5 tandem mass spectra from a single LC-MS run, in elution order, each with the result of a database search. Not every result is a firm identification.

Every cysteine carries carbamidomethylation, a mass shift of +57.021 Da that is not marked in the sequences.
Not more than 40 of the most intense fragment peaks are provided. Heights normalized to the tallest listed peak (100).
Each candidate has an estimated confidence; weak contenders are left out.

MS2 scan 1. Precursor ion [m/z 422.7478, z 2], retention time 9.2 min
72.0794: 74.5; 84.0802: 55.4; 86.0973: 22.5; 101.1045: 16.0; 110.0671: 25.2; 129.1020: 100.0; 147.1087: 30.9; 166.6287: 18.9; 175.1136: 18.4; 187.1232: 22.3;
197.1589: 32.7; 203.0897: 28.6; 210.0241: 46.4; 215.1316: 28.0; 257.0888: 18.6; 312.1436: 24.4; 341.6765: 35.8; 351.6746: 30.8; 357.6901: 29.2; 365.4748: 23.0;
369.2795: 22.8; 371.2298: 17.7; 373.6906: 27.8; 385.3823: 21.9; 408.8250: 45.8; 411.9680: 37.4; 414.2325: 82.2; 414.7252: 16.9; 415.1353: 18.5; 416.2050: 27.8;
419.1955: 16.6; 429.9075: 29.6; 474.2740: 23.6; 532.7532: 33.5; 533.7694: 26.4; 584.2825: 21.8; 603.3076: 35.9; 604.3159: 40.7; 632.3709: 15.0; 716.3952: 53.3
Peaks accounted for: no assignments
Peptide call: none found

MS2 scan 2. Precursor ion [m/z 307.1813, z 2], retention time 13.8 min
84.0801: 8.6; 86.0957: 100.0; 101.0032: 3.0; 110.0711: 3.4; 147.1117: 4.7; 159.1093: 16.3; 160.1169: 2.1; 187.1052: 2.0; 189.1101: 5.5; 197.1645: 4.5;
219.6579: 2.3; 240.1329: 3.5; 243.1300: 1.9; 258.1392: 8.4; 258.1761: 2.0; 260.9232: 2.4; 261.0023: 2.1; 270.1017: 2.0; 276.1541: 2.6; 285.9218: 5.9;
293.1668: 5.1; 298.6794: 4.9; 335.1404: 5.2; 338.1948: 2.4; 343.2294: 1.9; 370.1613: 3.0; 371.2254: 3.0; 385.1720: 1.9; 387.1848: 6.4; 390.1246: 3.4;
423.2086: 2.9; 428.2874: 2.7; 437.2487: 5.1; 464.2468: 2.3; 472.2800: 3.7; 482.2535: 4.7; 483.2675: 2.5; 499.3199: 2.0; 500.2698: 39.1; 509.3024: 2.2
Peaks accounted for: no assignments
Peptide call: unknown

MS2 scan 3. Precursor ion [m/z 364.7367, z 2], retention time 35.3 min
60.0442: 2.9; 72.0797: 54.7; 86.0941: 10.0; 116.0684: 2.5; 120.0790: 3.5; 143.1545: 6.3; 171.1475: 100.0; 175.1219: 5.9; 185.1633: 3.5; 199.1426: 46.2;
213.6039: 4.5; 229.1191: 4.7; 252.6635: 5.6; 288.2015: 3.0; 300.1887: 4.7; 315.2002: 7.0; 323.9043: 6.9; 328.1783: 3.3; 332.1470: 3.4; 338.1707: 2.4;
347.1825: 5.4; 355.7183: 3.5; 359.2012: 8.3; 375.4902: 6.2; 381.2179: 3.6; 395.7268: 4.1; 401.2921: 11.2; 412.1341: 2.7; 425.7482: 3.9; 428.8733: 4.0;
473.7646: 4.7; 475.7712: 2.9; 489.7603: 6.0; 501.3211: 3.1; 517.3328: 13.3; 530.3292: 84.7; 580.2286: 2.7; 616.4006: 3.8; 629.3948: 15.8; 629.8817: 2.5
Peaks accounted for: no assignments
Peptide call: unknown

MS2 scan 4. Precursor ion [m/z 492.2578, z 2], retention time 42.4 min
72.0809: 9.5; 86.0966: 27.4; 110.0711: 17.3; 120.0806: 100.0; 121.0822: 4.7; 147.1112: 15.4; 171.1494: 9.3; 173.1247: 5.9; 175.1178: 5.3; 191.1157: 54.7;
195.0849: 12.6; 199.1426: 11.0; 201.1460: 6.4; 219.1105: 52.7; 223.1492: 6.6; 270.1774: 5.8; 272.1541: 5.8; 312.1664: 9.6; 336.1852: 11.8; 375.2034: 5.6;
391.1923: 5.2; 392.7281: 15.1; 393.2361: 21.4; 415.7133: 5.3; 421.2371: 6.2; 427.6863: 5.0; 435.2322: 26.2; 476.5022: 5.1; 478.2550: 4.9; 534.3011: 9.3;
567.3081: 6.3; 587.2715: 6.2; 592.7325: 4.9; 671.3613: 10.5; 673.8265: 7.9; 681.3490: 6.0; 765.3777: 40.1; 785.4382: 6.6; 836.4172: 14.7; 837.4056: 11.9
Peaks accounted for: no assignments
Peptide call: no reliable match

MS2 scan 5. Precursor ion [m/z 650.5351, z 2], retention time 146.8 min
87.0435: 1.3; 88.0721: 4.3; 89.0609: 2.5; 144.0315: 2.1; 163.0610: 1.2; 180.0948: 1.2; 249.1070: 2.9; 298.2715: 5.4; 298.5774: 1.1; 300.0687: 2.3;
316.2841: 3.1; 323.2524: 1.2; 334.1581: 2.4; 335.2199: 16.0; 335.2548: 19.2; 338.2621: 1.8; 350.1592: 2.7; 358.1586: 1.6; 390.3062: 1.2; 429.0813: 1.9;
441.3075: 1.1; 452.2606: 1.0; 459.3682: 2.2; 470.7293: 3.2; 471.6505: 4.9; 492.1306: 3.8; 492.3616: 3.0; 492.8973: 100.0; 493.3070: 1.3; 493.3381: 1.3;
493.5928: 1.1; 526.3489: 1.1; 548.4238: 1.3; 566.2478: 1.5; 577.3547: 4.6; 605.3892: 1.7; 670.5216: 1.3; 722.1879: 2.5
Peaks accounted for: no assignments
Peptide call: no reliable match

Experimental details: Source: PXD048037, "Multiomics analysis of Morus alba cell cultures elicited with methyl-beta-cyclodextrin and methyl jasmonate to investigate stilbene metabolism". Species of origin: Morus alba. Recorded for this sample: material: suspension culture cells; extract: total protein, phenol extraction, tryptic digest. Digestion was done with trypsin. Data were collected with CID fragmentation on 6550 iFunnel Q-TOF LC/MS.